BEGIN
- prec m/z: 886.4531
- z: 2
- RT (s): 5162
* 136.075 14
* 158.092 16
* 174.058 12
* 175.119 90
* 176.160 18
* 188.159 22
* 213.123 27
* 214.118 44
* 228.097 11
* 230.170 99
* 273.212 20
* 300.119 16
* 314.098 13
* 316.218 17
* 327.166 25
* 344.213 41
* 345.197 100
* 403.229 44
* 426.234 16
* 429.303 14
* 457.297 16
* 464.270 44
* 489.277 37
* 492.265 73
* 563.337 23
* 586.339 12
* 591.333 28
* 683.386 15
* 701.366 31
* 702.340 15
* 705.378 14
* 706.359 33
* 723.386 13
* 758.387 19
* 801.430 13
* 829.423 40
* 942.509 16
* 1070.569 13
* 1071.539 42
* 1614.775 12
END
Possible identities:
#1 [TMT6plex]-NLEN[Deamidated]GALQPSDLDR 99%
Elemental formula: C71[13C]4H123N20[15N]O28
Mass error: -1.9 ppm
Bond coverage: 10 of 13
Protein match: Serine/threonine-protein kinase 24 (STK24, Q9Y6E0)
Residues whose order the peaks leave open: P9-D11, L12-D13
Identified fragments: 230.170 intact tag; 175.119 y1+; 403.229 y3+; 1071.539 y10+; 344.213 b1+; 829.423 b6+; 701.366 b4+; 758.387 b5+; 316.218 a1+; 942.509 b7+; 158.092 y1-NH3+; 426.234 int. LQPS; 300.119 int. PSD; 457.297 b2+; 702.340 y6+; 429.303 a2+; 801.430 a6+; 1070.569 b8+; 586.339 b3+

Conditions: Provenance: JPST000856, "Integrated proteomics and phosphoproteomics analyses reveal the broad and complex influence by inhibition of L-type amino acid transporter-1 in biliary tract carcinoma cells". Origin (species): Homo sapiens. Sample details: strain: KKU-100; material: biliary tract cancer cells; extract: whole proteome. The digestion used trypsin. Measurements were performed with Q Exactive as the instrument.